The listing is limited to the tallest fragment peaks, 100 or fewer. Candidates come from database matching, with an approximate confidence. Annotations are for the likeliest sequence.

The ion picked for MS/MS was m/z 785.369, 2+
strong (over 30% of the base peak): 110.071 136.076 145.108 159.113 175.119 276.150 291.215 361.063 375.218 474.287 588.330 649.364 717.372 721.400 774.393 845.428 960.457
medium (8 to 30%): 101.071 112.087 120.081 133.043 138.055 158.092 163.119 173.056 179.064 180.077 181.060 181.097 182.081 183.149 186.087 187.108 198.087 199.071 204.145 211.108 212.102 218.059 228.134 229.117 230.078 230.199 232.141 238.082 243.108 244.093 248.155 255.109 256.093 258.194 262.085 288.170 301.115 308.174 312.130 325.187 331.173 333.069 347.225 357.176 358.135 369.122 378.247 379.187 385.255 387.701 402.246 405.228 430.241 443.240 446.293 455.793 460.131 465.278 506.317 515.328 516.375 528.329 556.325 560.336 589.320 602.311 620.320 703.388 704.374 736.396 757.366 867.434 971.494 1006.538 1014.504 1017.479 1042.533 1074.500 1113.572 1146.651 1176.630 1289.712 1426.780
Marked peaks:
- 182.081: y1 +Y
- 276.150: b1 +[+144.1021]-M
- 375.218: b2 +V
- 474.287: b3 +V
- 588.330: b4 +N
- 717.372: b5 +E
- 774.393: b6 +G
- 845.428: b7 +A
- 960.457: b8 +D
- 1017.479: b9 +G
- 1074.500: b10 +G
- 757.366: b6-17
- 248.155: a1
- 347.225: a2
- 446.293: a3
- 560.336: a4
- 230.078: int DGG
- 243.108: int GGQ
- 244.093: int GAD
- 301.115: int NEG
- 358.135: int DGGQ
- 101.071: Q immonium
- 136.076: Y immonium
- 145.108: tag ion
Assignment: [+144.1021]-MVVNEGADGGQSVY (99%)
Elemental formula: C63[13C]3H104N17[15N]O24S
Explained intensity: 41%
Backbone bonds with an ion: 11 of 13
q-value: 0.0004
Source protein: Adenosine 5'-monophosphoramidase HINT1 (Hint1, P70349)
Position in protein: 96-109
Protein's organism: Mus musculus
Precursor neutral mass: 1568.723 Da
Cleavage: one end was not made by the enzyme

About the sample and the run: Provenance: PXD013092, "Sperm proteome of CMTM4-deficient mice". The sample under study is from Mus musculus. The sample: material: sperm; itraq mix: Cmtm4 knockout and wild type. Digestion: trypsin. The mass spectrometer was Q Exactive.